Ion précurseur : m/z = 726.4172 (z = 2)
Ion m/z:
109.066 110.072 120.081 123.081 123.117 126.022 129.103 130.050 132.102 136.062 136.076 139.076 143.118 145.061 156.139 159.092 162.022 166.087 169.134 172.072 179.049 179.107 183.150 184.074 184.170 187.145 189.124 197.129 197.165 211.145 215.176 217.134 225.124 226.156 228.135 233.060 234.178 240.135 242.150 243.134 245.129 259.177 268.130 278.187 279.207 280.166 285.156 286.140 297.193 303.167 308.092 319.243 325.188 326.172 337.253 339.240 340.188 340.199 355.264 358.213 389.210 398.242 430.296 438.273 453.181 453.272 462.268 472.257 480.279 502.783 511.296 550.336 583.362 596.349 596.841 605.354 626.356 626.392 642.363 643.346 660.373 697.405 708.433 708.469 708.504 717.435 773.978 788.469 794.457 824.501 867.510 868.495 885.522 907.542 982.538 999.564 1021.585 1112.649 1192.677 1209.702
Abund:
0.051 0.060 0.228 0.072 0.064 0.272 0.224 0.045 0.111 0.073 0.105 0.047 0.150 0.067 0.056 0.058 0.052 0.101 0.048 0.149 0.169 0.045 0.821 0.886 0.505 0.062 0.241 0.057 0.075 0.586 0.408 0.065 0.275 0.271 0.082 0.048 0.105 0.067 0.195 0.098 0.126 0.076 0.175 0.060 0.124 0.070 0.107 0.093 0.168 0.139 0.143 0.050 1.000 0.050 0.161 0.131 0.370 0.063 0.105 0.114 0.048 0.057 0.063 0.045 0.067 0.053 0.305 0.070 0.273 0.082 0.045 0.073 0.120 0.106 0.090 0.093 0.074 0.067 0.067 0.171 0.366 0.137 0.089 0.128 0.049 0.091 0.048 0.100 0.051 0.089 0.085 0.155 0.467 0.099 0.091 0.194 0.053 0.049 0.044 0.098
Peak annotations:
- y(1), 132.102
- y(2), 189.124
- y(3), 303.167
- y(6), 660.373
- y(7), 788.469
- y(8), 885.522
- y(9), 999.564
- y(10), 1112.649
- y(11), 1209.702
- y(11)^2, 605.354
- b(1), 130.050
- b(2), 243.134
- b(3), 340.188
- b(4), 453.272
- y(3)-H2O, 285.156
- y(3)-NH3, 286.140
- y(4)-H2O, 398.242
- y(6)-NH3, 643.346
- y(8)-NH3, 868.495
- y(9)-NH3, 982.538
- y(11)-NH3, 1192.677
- y(11)-NH3^2, 596.841
- b(2)-H2O, 225.124
- internal-PLN, 325.188
- internal-NPK, 340.199
- internal-PFL, 358.213
- internal-LPLN, 438.273
- internal-PFLN, 472.257
- internal-PLNPK, 550.336
- internal-PKPFL, 583.362
- internal-PKPFLN, 697.405
- Imm-F, 120.081
Likeliest peptide: [+42.0106]-SLPLNPKPFLNGL
Match confidence: very strong
Formula: C69H110N16O18 | Precursor mass error: +1.0 ppm | Intensity explained: 36% | Backbone bonds with an ion: 10 of 12 | Taxon: Mus musculus

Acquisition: Sample origin: Mus musculus. No protease digestion was performed before the peptides were measured. Fragmentation type: HCD.